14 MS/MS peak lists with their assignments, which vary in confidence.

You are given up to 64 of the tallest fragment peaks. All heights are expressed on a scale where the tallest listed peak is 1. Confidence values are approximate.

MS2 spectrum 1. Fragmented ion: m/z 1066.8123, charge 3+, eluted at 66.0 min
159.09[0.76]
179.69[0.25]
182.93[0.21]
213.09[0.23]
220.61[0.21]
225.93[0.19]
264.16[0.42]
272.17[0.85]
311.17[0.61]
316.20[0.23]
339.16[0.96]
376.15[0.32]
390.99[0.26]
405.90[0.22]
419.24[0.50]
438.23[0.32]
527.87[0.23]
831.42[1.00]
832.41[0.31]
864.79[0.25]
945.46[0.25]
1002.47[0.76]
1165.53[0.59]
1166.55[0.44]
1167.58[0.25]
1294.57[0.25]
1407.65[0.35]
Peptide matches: {"QNIVN[Deamidated]GQQMESPDYWLEYGNPWEFPR": 0.55, "QN[Deamidated]IVNGQQMESPDYWLEYGNPWEFPR": 0.15, "Q[Deamidated]NIVNGQQMESPDYWLEYGNPWEFPR": 0.10, "something else": 0.20}
Peak identities under the best match: 831.42 y6, 339.16 b3-NH3, 272.17 y2, 159.09 W immonium, 1002.47 y8, 1165.53 y9, 419.24 y3, 1407.65 y11, 376.15 int. PDY, 438.23 b4-NH3, 1294.57 y10, 945.46 y7, 213.09 int. PD

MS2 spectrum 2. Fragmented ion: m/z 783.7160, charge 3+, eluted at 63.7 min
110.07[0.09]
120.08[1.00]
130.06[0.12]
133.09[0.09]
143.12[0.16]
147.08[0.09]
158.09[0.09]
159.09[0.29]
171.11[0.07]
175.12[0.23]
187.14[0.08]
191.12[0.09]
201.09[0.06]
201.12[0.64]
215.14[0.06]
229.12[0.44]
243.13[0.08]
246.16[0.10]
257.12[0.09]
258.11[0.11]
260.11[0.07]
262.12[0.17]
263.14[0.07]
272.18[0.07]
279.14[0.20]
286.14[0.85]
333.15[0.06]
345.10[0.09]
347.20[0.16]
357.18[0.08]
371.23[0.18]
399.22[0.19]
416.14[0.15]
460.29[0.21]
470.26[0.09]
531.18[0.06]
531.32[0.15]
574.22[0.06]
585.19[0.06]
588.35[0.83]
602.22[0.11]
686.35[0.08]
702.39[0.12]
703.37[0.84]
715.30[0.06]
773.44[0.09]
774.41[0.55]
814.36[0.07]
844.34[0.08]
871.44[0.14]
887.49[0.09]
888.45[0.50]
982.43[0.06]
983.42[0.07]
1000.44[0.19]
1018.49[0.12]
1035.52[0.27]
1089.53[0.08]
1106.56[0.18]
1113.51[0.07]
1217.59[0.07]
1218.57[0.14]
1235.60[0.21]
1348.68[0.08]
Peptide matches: {"DLGIADNDWIEAFNAN[Deamidated]GALTAR with an M+1 precursor": 0.90}
Peak identities: 120.08 F immonium, 286.14 b3, 703.37 y7, 588.35 y6, 201.12 a2, 774.41 y8, 888.45 y9, 229.12 b2, 159.09 W immonium, 1035.52 y10, 175.12 y1, 1235.60 y12, 460.29 y4, 1000.44 b9, 399.22 b4, 371.23 a4, 1106.56 y11, 262.12 int. FN, 143.12 int. LG-CO, 347.20 y3, 416.14 int. ADND, 531.32 y5, 1218.57 y12-NH3, 1018.49 y10-NH3, 246.16 y2, 158.09 y1-NH3, 470.26 b5, 345.10 int. DND, 187.14 int. LT-CO, 243.13 int. IE, 1089.53 y11-NH3, 686.35 y7-NH3, 1348.68 y13, 357.18 int. GIAD, 1217.59 y12-H2O, 1113.51 b10, 814.36 b8, 171.11 int. LG, 982.43 b9-H2O, 531.18 int. DNDW, 215.14 int. LT, 333.15 int. AFN, 201.09 int. EA

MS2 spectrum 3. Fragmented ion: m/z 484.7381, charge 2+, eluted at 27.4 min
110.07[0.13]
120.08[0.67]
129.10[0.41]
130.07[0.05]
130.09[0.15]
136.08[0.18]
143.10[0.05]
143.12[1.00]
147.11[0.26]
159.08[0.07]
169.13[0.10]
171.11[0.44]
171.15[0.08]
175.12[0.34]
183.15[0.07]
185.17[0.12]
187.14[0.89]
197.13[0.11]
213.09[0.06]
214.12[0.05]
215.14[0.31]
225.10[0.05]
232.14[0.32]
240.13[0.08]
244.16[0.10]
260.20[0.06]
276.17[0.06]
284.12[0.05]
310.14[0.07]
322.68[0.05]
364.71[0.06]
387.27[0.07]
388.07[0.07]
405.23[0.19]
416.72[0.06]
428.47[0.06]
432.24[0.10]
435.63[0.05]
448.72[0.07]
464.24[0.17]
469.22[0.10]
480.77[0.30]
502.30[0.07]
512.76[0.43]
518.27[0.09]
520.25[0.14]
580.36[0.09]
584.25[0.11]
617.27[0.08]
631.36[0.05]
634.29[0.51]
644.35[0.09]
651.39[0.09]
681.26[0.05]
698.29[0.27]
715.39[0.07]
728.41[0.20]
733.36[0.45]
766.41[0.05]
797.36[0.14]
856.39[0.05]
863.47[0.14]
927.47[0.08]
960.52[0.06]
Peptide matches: {"GIVNDFM[Oxidation]R with an M+1 precursor": 0.99}
Peak identities: 143.12 a2, 120.08 F immonium, 634.29 y5-CH4SO, 733.36 y6-CH4SO, 171.11 b2, 175.12 y1, 698.29 y5, 405.23 y3-CH4SO, 520.25 y4-CH4SO, 797.36 y6, 584.25 y4, 469.22 y3, 681.26 y5-NH3

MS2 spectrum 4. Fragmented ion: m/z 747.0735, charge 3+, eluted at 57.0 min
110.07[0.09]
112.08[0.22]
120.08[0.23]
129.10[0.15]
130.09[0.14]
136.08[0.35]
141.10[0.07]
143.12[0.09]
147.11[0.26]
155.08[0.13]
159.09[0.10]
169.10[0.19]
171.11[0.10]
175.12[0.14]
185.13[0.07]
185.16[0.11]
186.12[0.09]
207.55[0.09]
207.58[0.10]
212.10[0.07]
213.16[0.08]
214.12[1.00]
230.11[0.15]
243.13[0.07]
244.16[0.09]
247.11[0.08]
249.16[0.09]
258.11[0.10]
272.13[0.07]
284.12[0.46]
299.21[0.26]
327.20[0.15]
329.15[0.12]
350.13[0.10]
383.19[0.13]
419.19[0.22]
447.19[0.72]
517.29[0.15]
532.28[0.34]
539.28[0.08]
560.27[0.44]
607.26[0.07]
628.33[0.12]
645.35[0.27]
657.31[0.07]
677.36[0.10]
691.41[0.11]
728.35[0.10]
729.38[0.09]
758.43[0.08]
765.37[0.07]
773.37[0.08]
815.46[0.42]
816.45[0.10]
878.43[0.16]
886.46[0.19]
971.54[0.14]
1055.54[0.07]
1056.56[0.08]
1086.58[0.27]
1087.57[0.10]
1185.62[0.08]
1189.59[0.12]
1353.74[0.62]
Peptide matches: {"GGVIPGEYIPAVDK[Formyl]GIQEQLK": 0.90}
Peak identities: 214.12 b3, 447.19 int. PGEY, 1353.74 y12, 284.12 int. PGE, 560.27 int. PGEYI, 815.46 y7, 136.08 Y immonium, 1086.58 y9, 645.35 y5, 147.11 y1, 299.21 a4, 886.46 b9, 327.20 b4, 517.29 y4, 129.10 y1-H2O, 971.54 y8, 130.09 y1-NH3, 628.33 y5-NH3, 329.15 int. DK[Formyl]G, 677.36 y12 2+, 350.13 int. GEY, 186.12 a3, 773.37 b8, 758.43 y6, 539.28 int. PAVDK[Formyl]

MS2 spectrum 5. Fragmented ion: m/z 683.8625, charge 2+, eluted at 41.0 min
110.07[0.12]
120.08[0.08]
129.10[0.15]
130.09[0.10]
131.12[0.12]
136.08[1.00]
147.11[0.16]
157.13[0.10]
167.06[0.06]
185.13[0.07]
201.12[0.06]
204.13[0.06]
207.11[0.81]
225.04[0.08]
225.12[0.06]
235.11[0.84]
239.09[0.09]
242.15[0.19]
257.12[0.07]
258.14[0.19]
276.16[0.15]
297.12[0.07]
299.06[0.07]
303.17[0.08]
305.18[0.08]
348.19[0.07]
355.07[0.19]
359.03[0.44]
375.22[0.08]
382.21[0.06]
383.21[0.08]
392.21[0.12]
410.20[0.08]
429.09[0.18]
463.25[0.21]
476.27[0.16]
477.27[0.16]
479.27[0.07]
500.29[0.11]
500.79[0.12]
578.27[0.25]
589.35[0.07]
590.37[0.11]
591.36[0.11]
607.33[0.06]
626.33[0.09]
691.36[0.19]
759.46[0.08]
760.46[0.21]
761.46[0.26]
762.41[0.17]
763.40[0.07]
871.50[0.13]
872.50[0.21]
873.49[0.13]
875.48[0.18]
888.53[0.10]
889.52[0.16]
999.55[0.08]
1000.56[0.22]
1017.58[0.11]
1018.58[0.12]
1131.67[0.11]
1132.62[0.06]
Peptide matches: {"YASGLLALN[Deamidated]ASTGK": 0.99}
Peak identities: 136.08 Y immonium, 235.11 b2, 207.11 a2, 578.27 y6, 463.25 y5, 691.36 y7, 258.14 int. SGL, 875.48 y9, 762.41 y8, 147.11 y1, 129.10 y1-H2O, 392.21 y4, 130.09 y1-NH3, 157.13 int. LA-CO, 305.18 y3, 185.13 int. LA, 1132.62 y12, 204.13 y2

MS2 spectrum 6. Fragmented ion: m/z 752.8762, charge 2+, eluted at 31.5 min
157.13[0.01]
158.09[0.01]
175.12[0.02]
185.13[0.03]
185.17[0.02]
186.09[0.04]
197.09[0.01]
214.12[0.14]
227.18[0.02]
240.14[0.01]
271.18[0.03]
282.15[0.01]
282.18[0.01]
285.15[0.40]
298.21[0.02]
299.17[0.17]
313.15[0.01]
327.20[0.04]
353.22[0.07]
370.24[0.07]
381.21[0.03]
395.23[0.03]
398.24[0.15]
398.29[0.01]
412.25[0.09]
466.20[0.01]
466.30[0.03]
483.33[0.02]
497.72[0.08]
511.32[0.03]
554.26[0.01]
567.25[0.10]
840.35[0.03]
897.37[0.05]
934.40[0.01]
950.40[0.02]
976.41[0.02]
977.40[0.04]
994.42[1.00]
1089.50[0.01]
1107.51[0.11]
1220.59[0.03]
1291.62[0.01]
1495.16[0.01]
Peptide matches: {"VNALLPGGTDTAM[Dioxidation]GR": 0.85, "something else": 0.15}
Peak identities: 994.42 y10, 285.15 b3, 299.17 int. NAL, 398.24 b4, 214.12 b2, 1107.51 y11, 567.25 y5, 412.25 int. NALL, 497.72 y10 2+, 370.24 a4, 897.37 y9, 977.40 y10-NH3, 186.09 int. NA, 185.13 int. AL, 1220.59 y12, 511.32 b5, 381.21 b4-NH3, 840.35 y8, 976.41 y10-H2O, 483.33 a5, 298.21 int. ALL, 175.12 y1, 227.18 int. LL, 1291.62 y13, 197.09 b2-NH3, 554.26 y11 2+, 466.20 y4, 158.09 y1-NH3, 313.15 int. PGGT, 1089.50 y11-H2O, 157.13 int. AL-CO

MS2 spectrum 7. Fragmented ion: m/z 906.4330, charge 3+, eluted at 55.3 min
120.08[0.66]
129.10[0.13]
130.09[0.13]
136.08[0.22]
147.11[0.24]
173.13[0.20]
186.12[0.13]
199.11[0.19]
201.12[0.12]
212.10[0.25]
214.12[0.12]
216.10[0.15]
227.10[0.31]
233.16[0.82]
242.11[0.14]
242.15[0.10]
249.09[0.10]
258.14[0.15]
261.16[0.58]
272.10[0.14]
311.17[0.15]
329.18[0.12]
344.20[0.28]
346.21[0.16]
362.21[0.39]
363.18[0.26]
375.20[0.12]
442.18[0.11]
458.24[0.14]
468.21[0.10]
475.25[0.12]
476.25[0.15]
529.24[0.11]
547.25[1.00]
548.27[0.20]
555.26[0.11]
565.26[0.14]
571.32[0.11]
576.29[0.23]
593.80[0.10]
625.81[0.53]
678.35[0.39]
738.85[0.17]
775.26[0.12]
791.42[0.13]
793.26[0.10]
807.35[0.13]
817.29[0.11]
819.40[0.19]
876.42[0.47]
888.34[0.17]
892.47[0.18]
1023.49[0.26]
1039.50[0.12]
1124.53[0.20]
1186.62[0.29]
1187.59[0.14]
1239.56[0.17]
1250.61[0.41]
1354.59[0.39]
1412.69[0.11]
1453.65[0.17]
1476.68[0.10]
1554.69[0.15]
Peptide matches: {"FLNTLYTMGPSPEPNM[Dioxidation]TILW[Oxidation]SEK": 0.25, "FLNTLYTM[Oxidation]GPSPEPNM[Dioxidation]TILWSEK": 0.10, "FLNTLYTM[Oxidation]GPSPEPNMTILW[Dioxidation]SEK": 0.05, "something else": 0.60}
Peak identities under the best match: 547.25 y4-H2O, 233.16 a2, 120.08 F immonium, 261.16 b2, 678.35 y5, 1023.49 b9-H2O, 363.18 y3, 147.11 y1, 136.08 Y immonium, 892.47 y7, 311.17 int. LNT-H2O, 258.14 y2-H2O, 476.25 b4, 565.26 y4, 458.24 b4-H2O, 242.11 int. GPS, 130.09 y1-NH3, 129.10 y1-H2O, 791.42 y6, 329.18 int. LNT, 375.20 b3, 571.32 b5-H2O

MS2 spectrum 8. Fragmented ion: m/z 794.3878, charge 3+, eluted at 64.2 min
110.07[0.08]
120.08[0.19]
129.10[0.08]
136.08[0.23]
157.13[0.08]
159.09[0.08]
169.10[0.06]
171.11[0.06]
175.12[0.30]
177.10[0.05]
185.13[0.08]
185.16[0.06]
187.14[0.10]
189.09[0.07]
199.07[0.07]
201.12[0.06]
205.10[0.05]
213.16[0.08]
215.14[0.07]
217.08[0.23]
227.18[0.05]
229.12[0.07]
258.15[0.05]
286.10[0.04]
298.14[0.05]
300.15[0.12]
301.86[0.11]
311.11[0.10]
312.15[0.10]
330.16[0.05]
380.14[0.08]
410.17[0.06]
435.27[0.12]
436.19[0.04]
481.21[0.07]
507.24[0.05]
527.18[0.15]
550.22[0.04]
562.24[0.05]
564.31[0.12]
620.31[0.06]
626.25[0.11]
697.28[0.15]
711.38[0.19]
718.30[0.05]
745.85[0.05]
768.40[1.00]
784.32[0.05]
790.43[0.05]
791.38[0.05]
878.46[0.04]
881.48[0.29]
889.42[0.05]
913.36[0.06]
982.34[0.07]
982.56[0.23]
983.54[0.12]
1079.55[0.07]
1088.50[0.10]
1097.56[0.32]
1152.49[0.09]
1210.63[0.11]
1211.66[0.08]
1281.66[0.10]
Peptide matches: {"SEYM[Oxidation]VASESVALDTLGFEFLR with an M+1 precursor": 0.99}
Peak identities: 768.40 y6, 1097.56 y9, 175.12 y1, 881.48 y7, 217.08 b2, 136.08 Y immonium, 120.08 F immonium, 711.38 y5, 697.28 b6, 527.18 b4, 435.27 y3, 564.31 y4, 300.15 int. ALD, 626.25 b5, 1210.63 y10, 311.11 int. YM[Oxidation], 187.14 int. TL-CO, 312.15 int. LDT-H2O, 1152.49 b11-H2O, 185.13 int. AL, 380.14 b3, 157.13 int. AL-CO, 229.12 int. LD, 481.21 int. YM[Oxidation]VA, 1079.55 y9-H2O, 215.14 int. TL, 189.09 a2, 199.07 b2-H2O, 410.17 int. YM[Oxidation]V, 913.36 b8, 201.12 int. LD-CO, 171.11 int. VA, 177.10 int. GF-CO, 330.16 int. LDT, 784.32 b7, 258.15 int. VAS, 205.10 int. GF

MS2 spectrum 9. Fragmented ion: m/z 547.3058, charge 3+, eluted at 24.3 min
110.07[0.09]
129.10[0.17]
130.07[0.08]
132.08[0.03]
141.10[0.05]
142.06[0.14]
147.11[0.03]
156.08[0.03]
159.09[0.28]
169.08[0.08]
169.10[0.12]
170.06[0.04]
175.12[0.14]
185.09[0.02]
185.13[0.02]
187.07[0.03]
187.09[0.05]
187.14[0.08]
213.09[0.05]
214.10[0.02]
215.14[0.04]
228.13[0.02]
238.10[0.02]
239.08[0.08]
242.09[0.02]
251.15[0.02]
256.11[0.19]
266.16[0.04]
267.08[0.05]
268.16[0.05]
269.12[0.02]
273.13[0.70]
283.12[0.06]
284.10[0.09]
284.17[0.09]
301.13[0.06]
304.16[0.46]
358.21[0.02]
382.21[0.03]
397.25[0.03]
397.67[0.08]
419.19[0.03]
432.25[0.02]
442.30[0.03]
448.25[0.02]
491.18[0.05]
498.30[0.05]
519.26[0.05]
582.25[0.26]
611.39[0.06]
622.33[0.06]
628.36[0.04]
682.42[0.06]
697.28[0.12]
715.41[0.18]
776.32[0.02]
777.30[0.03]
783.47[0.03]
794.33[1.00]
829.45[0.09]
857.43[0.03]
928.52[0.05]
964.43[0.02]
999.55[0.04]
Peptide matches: {"KVTIADNDTALTLHK": 0.90}
Peak identities: 129.10 y1-H2O, 284.17 y2, 110.07 H immonium, 682.42 y6, 622.33 b12 2+, 611.39 y5, 498.30 y4, 266.16 y2-H2O, 628.36 b6, 783.47 y7, 147.11 y1, 857.43 b8, 442.30 b4, 397.25 y3

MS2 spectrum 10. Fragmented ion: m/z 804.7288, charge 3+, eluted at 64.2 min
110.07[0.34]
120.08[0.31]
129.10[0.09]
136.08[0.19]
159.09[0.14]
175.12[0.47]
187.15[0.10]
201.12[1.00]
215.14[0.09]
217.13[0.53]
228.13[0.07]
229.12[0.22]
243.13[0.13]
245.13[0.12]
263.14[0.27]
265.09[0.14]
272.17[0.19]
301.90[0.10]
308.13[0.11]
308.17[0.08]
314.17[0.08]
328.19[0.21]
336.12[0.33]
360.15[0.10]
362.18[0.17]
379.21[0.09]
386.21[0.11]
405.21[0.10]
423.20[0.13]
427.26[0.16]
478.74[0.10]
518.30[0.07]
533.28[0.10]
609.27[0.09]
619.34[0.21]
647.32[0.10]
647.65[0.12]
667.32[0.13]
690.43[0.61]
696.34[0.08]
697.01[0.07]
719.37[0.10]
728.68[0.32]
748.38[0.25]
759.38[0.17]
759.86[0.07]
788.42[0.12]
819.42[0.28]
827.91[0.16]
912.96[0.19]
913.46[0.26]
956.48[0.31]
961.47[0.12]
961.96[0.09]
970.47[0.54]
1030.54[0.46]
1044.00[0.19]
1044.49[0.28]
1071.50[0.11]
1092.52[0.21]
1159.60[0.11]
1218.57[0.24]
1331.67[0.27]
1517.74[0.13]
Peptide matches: {"DIPFN[Deamidated]GLHWLFDHAETITER": 0.98}
Peak identities: 201.12 a2, 970.47 y16 2+, 217.13 int. PF-CO, 175.12 y1, 110.07 H immonium, 956.48 y8, 120.08 F immonium, 819.42 y7, 1331.67 y11, 913.46 y15 2+ 13C, 748.38 y6, 1218.57 y10, 229.12 b2, 619.34 y5, 1092.52 y18 2+, 912.96 y15 2+, 1044.00 y17 2+, 759.38 y12 2+, 827.91 y13 2+, 159.09 W immonium, 423.20 int. N[Deamidated]GLH, 667.32 int. PFN[Deamidated]GLH, 1517.74 y12, 245.13 int. PF, 961.47 y16-H2O 2+, 1071.50 y9, 187.15 int. TI-CO, 360.15 int. PFN[Deamidated], 405.21 y3, 478.74 y8 2+, 215.14 int. TI, 961.96 y16-NH3 2+, 696.34 y17 3+, 518.30 y4

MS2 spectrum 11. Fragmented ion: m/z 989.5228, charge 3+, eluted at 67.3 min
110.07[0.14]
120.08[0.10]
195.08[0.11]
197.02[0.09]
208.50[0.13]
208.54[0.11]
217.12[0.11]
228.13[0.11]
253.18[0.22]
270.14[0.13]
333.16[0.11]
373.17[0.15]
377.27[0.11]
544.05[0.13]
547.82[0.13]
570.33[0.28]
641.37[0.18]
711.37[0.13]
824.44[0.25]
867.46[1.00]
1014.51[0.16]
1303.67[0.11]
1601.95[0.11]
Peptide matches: {"SGIDPQLIEQLVFGQVVQM[Oxidation]PEAPNIAR with an M+1 precursor": 0.90}
Peak identities: 867.46 y8, 570.33 y5, 824.44 b8, 641.37 y6, 1014.51 y9, 373.17 b4, 711.37 b7, 228.13 int. QV, 333.16 int. FGQ, 120.08 F immonium

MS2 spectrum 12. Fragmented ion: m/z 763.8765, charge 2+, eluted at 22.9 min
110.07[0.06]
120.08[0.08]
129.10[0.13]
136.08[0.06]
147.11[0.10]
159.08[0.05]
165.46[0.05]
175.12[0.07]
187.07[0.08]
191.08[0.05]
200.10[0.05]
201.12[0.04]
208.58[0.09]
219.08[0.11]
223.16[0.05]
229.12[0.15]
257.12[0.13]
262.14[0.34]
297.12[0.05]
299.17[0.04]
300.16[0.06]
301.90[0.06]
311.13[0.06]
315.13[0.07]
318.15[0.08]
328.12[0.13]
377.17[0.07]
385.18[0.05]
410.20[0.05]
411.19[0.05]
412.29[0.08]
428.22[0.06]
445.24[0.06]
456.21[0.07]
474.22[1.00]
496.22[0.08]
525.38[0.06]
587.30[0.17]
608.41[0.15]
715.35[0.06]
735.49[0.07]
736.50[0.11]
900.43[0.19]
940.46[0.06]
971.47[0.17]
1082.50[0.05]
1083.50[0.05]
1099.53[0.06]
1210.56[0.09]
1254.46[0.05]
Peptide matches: {"LN[Deamidated]AQQAGQQLPDDK": 0.98}
Peak identities: 474.22 y4, 262.14 y2, 900.43 y8, 971.47 y9, 587.30 y5, 229.12 b2, 257.12 int. QQ, 328.12 int. PDD, 129.10 y1-H2O, 147.11 y1, 1210.56 y11-NH3, 187.07 int. N[Deamidated]A, 456.21 y4-H2O, 315.13 int. N[Deamidated]AQ, 377.17 y3, 428.22 b4, 1099.53 y10, 940.46 b9, 300.16 b3, 715.35 y6, 411.19 b4-NH3, 410.20 b4-H2O, 385.18 int. QQAG, 200.10 int. AQ, 1083.50 y10-NH3 13C, 1082.50 y10-NH3, 159.08 int. N[Deamidated]A-CO, 201.12 a2

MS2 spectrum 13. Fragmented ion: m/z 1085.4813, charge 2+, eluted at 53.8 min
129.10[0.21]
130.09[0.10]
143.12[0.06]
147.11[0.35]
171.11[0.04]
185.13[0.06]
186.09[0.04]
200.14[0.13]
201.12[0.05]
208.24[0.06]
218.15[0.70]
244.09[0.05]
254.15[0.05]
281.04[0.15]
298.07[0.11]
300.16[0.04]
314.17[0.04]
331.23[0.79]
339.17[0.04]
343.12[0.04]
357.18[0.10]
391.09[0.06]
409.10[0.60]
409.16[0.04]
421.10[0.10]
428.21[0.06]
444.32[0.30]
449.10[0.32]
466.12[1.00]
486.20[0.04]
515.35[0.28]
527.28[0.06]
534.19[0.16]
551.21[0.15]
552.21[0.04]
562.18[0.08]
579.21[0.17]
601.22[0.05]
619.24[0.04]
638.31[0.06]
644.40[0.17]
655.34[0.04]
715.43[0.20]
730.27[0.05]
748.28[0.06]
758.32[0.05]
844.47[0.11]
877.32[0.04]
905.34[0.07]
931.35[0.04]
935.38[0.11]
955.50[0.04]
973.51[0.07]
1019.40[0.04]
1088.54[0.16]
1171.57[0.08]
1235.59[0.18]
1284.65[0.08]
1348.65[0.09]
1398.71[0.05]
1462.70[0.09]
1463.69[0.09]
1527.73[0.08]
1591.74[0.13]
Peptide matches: {"C[Trioxidation]EQGIENLM[Oxidation]DEEAEAIIAK": 0.90}
Peak identities: 466.12 b4, 331.23 y3, 218.15 y2, 409.10 b3, 147.11 y1, 449.10 b4-NH3, 444.32 y4, 515.35 y5, 129.10 y1-H2O, 715.43 y7, 1235.59 y11, 644.40 y6, 579.21 b5, 1088.54 y10, 551.21 a5, 281.04 b2, 200.14 y2-H2O, 1591.74 y14, 844.47 y8, 935.38 b8, 357.18 int. IEN, 130.09 y1-NH3, 1462.70 y13, 562.18 b5-NH3, 973.51 y9, 185.13 int. AI, 143.12 int. GI-CO, 428.21 int. EQGI, 391.09 b3-H2O, 244.09 int. EN, 1398.71 y13-CH4SO, 201.12 y2-NH3, 171.11 int. GI, 314.17 int. EAI, 955.50 y9-H2O, 186.09 int. QG, 339.17 int. IEN-H2O

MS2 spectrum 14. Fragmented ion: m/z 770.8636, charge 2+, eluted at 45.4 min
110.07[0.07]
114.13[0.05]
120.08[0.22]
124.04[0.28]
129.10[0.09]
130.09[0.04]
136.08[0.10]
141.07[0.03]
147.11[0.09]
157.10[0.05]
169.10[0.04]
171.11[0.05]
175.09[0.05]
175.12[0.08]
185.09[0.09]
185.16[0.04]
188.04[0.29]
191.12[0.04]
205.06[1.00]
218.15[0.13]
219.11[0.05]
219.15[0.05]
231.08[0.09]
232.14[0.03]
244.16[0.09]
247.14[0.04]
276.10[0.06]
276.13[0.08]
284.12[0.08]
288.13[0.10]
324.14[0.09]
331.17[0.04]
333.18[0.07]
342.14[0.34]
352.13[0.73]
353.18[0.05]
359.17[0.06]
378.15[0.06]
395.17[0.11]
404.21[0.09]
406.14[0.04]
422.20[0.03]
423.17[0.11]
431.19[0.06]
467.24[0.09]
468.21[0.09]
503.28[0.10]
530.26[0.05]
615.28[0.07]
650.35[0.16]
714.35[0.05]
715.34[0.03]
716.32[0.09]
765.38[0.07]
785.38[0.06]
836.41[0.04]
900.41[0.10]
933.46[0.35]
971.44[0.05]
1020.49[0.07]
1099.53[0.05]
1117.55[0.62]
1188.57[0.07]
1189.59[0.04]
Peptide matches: {"GM[Oxidation]FAPSPADFVADAK with an M+1 precursor": 0.99}
Peak identities: 205.06 b2, 352.13 b3, 1117.55 y11, 933.46 y9, 120.08 F immonium, 650.35 y6, 218.15 y2, 395.17 a4, 423.17 b4, 503.28 y5, 288.13 b3-CH4SO, 185.09 int. PS, 129.10 y1-H2O, 147.11 y1, 467.24 y9 2+, 468.21 int. PSPAD, 324.14 a3, 404.21 y4, 284.12 int. PAD, 615.28 int. PSPADF, 765.38 y7, 359.17 b4-CH4SO, 431.19 int. PADF, 219.11 int. FA, 219.15 int. FV-CO, 157.10 int. PS-CO, 530.26 int. PADFV, 1099.53 y11-H2O, 171.11 int. VA, 353.18 int. APSP, 169.10 int. AP, 836.41 y8, 191.12 int. FA-CO, 247.14 int. FV, 130.09 y1-NH3, 141.07 b2-CH4SO

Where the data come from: Digest: trypsin. Instrument and fragmentation method: Q Exactive, HCD.